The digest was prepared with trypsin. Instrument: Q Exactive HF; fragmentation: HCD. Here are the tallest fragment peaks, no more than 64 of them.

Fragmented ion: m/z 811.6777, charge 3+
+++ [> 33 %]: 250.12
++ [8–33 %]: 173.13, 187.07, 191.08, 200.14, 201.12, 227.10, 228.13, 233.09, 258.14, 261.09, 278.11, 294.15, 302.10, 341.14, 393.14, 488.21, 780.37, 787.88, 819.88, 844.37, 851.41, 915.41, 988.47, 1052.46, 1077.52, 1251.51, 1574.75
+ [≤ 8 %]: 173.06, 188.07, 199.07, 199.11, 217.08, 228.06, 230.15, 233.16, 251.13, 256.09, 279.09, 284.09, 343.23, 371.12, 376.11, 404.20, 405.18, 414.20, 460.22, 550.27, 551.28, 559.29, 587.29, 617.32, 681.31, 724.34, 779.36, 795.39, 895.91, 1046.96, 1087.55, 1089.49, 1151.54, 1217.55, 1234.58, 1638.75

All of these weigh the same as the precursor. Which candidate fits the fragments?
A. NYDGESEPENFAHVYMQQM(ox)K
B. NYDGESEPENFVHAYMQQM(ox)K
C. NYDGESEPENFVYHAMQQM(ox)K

B, which is NYDGESEPENFVHAYMQQM(ox)K. Matched ions (b and y): 9 for A, 11 for B and 9 for C.

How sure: very high
Ions assigned: 230.15 -> y2-CH4SO, 250.12 -> a2, 261.09 -> b2-NH3, 278.11 -> b2, 284.09 -> internal DGE-H2O, 294.15 -> y2, 302.10 -> internal DGE, 341.14 -> internal PEN, 376.11 -> b3-NH3, 393.14 -> b3, 405.18 -> y3-NH3, 488.21 -> internal PENF, 550.27 -> y4, 587.29 -> internal PENFV, 681.31 -> y5, 724.34 -> internal PENFVH, 780.37 -> y6-CH4SO, 787.88 -> y13-CH4SO(2+), 819.88 -> y13(2+), 844.37 -> y6, 851.41 -> y7-CH4SO, 915.41 -> y7, 988.47 -> y8-CH4SO, 1052.46 -> y8, 1151.54 -> y9, 1574.75 -> y13-CH4SO, 1638.75 -> y13